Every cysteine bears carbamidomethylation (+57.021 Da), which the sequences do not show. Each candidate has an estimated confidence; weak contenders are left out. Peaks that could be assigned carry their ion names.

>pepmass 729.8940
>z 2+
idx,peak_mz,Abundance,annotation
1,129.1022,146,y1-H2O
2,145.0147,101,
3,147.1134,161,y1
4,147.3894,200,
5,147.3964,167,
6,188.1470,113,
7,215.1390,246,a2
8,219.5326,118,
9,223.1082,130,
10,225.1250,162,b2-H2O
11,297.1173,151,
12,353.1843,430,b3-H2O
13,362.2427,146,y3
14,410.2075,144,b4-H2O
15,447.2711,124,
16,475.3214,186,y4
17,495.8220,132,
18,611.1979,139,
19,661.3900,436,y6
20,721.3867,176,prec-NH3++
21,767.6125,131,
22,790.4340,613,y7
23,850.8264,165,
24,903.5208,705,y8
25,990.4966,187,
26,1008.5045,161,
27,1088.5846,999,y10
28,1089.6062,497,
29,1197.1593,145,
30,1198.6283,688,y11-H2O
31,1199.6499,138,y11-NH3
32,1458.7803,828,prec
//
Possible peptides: {"ELQGQIEADISKK": "99%"}
Mods: none
Elemental formula: C62H107N17O23
Calculated mass: 1457.7726 Da
Backbone bonds with an ion: 7 of 12
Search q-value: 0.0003
Taxon: Trichoplusia ni
Neutral mass: 1457.773 Da

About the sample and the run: Organisms in this study: Spodoptera frugiperda and Trichoplusia ni. Sample details: strain: High Five; material: cells; extract: tryptic peptides, high pH reversed-phase prefractionated; method: MaxQuant Andromeda peak list, HCD FTMS. The proteins had been digested by trypsin. These are deconvoluted peaks, so an ion of higher charge, the precursor included, can appear at its 1+ m/z.